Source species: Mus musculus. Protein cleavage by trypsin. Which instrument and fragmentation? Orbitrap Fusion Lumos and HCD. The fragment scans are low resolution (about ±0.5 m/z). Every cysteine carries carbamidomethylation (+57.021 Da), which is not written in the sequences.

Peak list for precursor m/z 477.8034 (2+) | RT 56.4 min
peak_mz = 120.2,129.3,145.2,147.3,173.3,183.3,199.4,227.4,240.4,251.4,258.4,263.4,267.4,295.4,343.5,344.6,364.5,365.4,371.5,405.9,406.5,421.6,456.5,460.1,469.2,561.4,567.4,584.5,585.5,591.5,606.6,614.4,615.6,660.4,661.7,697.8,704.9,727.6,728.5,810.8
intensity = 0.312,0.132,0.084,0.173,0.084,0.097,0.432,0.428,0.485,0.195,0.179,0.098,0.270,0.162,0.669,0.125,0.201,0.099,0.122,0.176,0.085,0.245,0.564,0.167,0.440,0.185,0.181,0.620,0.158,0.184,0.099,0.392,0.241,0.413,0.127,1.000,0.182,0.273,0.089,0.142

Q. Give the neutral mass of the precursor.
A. Mass (neutral) 953.592 Da, computed as (m/z − 1.00728) × 2.

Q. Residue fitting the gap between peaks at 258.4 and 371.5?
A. A residue mass of 113.1, that of leucine or isoleucine (L/I), matches the observed gap of 113.1.

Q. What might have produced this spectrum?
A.
- GSLLQIPVK 99%

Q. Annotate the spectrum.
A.
| m/z | ion |
|---|---|
| 129.3 | y1-H2O |
| 145.2 | b2 |
| 147.3 | y1 |
| 240.4 | b3-H2O |
| 258.4 | b3 |
| 343.5 | y3 |
| 371.5 | b4 |
| 405.9 | y7++ |
| 456.5 | y4 |
| 469.2 | precursor-H2O++ |
| 584.5 | y5 |
| 585.5 | y5 13C |
| 697.8 | y6 |
| 810.8 | y7 |